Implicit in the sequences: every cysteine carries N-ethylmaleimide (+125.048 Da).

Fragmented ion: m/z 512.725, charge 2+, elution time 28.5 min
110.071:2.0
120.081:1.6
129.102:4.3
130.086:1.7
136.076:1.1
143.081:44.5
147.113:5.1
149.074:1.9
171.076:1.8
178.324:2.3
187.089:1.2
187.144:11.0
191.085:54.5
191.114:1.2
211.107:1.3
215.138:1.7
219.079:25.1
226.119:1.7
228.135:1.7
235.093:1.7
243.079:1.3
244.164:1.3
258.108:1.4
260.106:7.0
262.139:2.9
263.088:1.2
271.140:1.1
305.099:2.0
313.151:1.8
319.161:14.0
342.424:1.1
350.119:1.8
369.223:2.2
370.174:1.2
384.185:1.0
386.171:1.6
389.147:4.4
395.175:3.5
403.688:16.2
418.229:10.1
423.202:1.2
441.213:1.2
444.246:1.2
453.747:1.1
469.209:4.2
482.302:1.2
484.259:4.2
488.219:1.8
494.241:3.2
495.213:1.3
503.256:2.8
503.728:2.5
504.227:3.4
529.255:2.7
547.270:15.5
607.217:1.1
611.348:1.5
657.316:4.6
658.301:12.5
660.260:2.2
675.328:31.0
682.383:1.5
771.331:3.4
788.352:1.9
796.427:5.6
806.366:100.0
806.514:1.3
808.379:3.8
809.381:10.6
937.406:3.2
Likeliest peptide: SMMQEVGDK - confident, 99%
Formula: C40H69N11O16S2
Observed mass: 1023.435 Da
Cleavage: one end was not made by the enzyme
Order not fixed by the main ion series: none
Annotated peaks:
y1-18 129.102
y1-17 130.086
y1 147.113
a2 191.085
b2 219.079
int MM-28 235.093
int QE 258.108
int MQ 260.106
y2 262.139
int MM 263.088
y3 319.161
b3 350.119
int MQE 389.147
y7-17^2+ 395.175
y7^2+ 403.688
y4 418.229
y8^2+ 469.209
int MQEV 488.219
y5-18 529.255
y5 547.270
b5 607.217
y6-18 657.316
y6-17 658.301
y6 675.328
y7-18 788.352
y7 806.366
y8 937.406

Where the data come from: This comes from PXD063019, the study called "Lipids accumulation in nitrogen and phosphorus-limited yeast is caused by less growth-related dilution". Species in the dataset: Yarrowia lipolytica and Rhodotorula toruloides. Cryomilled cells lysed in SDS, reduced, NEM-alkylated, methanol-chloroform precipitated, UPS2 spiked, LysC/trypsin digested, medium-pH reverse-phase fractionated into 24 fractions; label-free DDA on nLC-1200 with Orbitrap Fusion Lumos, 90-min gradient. Recorded for this sample: strain: IFO0880; material: cells; method: label-free data-dependent acquisition, Orbitrap Fusion Lumos. The digest was prepared with trypsin. Fragmentation mode: HCD.